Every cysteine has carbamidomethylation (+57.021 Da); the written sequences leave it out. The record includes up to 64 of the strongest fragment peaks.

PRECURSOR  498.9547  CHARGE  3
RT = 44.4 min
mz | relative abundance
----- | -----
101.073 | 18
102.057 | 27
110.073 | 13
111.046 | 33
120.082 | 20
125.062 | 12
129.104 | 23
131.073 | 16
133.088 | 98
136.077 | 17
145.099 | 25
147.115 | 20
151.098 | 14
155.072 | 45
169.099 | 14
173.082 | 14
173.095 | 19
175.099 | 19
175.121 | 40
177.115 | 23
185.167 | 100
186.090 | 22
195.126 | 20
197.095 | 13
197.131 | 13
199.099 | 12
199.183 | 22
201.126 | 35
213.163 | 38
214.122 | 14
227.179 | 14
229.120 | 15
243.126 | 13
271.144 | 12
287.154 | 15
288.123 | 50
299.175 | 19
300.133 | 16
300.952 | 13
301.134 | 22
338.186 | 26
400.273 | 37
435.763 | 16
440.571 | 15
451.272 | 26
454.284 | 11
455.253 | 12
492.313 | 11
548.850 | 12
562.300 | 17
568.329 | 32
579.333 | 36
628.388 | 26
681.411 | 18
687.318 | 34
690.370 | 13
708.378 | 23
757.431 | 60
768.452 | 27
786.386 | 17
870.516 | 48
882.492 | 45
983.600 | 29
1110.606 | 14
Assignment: VLTADINSLNGHLK - 0.98
Theoretical neutral mass: 1493.8202 Da | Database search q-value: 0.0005 | Precursor neutral mass: 1493.842 Da
Matched peaks: 110.073: H immonium, 129.104: y1-H2O, 147.115: y1, 185.167: a2, 213.163: b2, 454.284: y4, 568.329: y5, 681.411: y6, 768.452: y7, 882.492: y8, 1110.606: y10

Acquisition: Sample details: material: bacterial cells; medium: meat simulation medium; time: exponential growth phase. For digestion, trypsin was used. MS2 spectra: HCD, acquired on Q Exactive HF-X.